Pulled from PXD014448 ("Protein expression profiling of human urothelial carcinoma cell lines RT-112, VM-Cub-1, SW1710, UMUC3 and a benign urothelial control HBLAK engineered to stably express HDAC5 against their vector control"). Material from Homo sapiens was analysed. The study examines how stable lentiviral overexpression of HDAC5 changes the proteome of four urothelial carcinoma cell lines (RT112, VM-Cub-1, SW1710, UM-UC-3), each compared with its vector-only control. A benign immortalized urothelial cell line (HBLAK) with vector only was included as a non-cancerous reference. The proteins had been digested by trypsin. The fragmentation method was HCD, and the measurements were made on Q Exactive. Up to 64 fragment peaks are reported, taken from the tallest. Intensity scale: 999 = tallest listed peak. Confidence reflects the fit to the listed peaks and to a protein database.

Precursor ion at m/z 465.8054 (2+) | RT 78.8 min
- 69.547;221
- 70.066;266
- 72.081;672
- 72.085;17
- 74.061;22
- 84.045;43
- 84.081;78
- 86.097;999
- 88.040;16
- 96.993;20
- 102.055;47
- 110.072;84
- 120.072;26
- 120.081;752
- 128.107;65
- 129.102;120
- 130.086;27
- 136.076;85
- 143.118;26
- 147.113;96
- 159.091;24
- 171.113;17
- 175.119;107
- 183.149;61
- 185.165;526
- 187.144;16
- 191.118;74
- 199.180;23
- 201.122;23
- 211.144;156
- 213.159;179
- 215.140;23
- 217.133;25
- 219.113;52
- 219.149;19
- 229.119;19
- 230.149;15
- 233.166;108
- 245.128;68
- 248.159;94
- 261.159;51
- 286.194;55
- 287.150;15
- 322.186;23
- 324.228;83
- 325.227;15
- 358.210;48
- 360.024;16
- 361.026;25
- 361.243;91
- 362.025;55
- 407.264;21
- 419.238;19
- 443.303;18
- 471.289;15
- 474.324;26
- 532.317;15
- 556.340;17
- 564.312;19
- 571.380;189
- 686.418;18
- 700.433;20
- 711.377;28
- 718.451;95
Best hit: VLFPLLTK
Estimated confidence: 99%
PTMs: none | Chemical formula: C47H79N9O10 | Calculated monoisotopic mass: 929.5950 Da | Matched intensity: 79% | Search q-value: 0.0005 | Source protein: Golgi-specific brefeldin A-resistance guanine nucleotide exchange factor 1 (GBF1, Q92538) | Position in protein: 1593-1600 | Taxon: Homo sapiens | Residues whose order the peaks leave open: V1-L2
Marked peaks: 70.066 imm(P), 72.081 imm(V), 74.061 imm(T), 84.081 imm(K-NH3), 86.097 imm(L/I), 120.081 imm(F), 129.102 y1-H2O, 130.086 y1-NH3, 147.113 y1, 183.149 internal PL-CO, 185.165 a2, 187.144 internal LT-CO, 211.144 internal PL, 213.159 b2, 215.140 internal LT, 217.133 internal FP-CO, 230.149 y2-H2O, 233.166 internal LF-CO, 245.128 internal FP, 248.159 y2, 261.159 internal LF, 286.194 y5²⁺, 324.228 internal PLL, 358.210 internal LFP, 361.243 y3, 407.264 y7-H2O²⁺, 474.324 y4, 571.380 y5, 700.433 y6-H2O, 718.451 y6